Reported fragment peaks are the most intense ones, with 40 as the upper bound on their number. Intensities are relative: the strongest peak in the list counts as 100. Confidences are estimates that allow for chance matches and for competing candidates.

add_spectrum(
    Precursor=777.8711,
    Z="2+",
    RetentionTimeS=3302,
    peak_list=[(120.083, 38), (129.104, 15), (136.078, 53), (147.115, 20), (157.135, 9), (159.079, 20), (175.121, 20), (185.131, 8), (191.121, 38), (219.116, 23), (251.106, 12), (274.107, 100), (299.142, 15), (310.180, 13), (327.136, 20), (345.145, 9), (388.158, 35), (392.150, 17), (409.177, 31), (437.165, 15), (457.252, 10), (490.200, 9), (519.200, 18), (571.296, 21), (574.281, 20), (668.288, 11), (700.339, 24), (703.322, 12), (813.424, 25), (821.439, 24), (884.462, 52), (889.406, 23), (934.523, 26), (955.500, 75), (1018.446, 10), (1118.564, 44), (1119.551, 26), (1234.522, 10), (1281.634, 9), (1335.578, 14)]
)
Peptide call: TGDYYAALENFYK
Match confidence: 99%
Next best: -
Monoisotopic mass: 1553.7038 Da
Matched intensity: 59%
Bond coverage: 11 of 12
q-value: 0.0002
Source protein: ATP-dependent helicase/nuclease subunit A (addA, A0AAW9JRN0)
Location: 680-692
Species: Carnobacterium maltaromaticum
Order taken from the database: T1-G2
Peak identities: 120.08 [imm(F)]; 129.10 [y(1)-H2O+]; 136.08 [imm(Y)]; 147.12 [y(1)+]; 157.14 [internal-AL-CO]; 159.08 [b(2)+]; 185.13 [internal-AL]; 274.11 [b(3)+]; 299.14 [internal-YY-CO]; 310.18 [y(2)+]; 327.14 [internal-YY]; 457.25 [y(3)+]; 571.30 [y(4)+]; 700.34 [y(5)+]; 813.42 [y(6)+]; 884.46 [y(7)+]; 955.50 [y(8)+]; 1118.56 [y(9)+]; 1281.63 [y(10)+]

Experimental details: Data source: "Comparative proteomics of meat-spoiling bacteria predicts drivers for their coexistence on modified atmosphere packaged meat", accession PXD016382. Experimental condition: material: bacterial cells; medium: meat simulation medium; time: exponential growth phase. Digestion enzyme: trypsin. Fragmentation was carried out by HCD, with Q Exactive HF-X as the instrument.